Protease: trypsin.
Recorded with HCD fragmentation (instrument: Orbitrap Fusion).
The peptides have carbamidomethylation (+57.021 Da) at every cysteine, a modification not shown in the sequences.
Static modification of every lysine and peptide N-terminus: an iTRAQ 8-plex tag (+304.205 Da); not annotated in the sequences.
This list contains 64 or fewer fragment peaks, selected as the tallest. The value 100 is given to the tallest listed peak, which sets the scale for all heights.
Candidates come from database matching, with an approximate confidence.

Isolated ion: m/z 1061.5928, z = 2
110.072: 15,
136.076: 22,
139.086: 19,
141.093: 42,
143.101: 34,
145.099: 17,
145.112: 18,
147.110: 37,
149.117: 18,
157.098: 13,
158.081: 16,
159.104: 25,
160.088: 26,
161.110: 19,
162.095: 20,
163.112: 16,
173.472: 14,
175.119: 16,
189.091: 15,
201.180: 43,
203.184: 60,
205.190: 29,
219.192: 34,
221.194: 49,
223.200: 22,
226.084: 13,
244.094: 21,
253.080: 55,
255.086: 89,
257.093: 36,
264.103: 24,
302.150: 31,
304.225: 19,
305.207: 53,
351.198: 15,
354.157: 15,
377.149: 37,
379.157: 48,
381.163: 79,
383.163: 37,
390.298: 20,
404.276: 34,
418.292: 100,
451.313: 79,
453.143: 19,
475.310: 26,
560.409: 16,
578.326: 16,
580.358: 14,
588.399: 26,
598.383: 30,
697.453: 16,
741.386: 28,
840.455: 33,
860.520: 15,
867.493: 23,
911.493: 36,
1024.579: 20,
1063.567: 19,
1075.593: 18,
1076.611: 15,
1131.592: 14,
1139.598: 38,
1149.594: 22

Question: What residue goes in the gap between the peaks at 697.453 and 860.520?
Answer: Gap of 163.067 observed, consistent with residue mass 163.063 for tyrosine (Y).

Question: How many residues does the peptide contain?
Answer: A total of 13 residues.

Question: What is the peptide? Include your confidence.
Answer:
#1 LGLTEEDSIYVFK (0.99)

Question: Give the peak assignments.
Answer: 136.076 = immonium Y, 390.298 = a1, 418.292 = b1, 451.313 = y1, 475.310 = b2, 560.409 = a3, 588.399 = b3, 598.383 = y2, 697.453 = y3, 860.520 = y4, 1131.592 = b8-H2O, 1149.594 = b8